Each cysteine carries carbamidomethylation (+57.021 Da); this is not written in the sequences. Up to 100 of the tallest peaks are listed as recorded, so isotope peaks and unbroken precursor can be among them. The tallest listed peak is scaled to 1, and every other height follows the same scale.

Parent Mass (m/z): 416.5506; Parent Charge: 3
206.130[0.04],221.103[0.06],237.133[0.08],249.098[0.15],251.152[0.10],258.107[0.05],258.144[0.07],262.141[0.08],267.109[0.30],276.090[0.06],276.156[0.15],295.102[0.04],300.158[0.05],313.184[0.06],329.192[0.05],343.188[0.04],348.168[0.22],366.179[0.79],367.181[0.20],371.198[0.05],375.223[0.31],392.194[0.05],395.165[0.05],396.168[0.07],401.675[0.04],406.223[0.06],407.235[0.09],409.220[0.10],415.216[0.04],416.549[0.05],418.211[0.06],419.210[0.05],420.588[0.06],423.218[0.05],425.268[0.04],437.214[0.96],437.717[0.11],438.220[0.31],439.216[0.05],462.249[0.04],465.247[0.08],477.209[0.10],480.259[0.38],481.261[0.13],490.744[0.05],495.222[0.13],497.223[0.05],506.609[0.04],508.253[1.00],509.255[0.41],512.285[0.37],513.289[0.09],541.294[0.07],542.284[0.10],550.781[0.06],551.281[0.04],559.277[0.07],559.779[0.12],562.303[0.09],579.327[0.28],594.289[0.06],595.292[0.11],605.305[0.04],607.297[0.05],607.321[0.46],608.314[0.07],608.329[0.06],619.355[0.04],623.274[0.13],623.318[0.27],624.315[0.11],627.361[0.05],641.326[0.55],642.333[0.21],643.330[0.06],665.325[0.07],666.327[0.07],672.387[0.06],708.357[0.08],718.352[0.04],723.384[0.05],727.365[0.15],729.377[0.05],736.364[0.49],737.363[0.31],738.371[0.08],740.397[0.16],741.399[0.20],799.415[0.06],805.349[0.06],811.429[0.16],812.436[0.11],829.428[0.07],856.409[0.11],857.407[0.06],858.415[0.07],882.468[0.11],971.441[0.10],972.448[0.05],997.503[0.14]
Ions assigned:
m/z 276.156: y2 +EK
m/z 641.326: y5 +DHL
m/z 740.397: y6 +V
m/z 811.429: y7 +A
m/z 406.223: y7^2
m/z 882.468: y8 +A
m/z 997.503: y9 +D
m/z 251.152: b2 +HL
m/z 366.179: b3 +D
m/z 437.214: b4 +A
m/z 508.253: b5 +A
m/z 607.321: b6 +V
m/z 258.144: y2-H2O
m/z 623.318: y5-H2O
m/z 490.744: y9-NH3^2
m/z 348.168: b3-H2O
m/z 409.220: a4
m/z 480.259: a5
m/z 579.327: a6
m/z 416.549: parent^3
m/z 258.107: int. DAA
m/z 300.158: int. LDA
m/z 465.247: int. VDHL
m/z 495.222: int. DHLE
m/z 367.181: b3 isotope
m/z 438.220: b4 isotope
m/z 481.261: a5 isotope
m/z 509.255: b5 isotope
m/z 608.329: b6 isotope
m/z 624.315: y5-H2O isotope
m/z 642.333: y5 isotope
m/z 812.436: y7 isotope
Top candidate: HLDAAVDHLEK (prob. 0.99)
PTMs: none
Calculated mass: 1246.6306 Da
Precursor mass error: -0.5 ppm
Bonds covered: 6 of 10
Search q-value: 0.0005

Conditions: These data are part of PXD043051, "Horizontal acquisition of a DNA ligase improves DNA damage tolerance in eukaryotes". The sample analysed here came from Adineta vaga. Digestion of the proteins employed trypsin. The instrument was timsTOF Pro.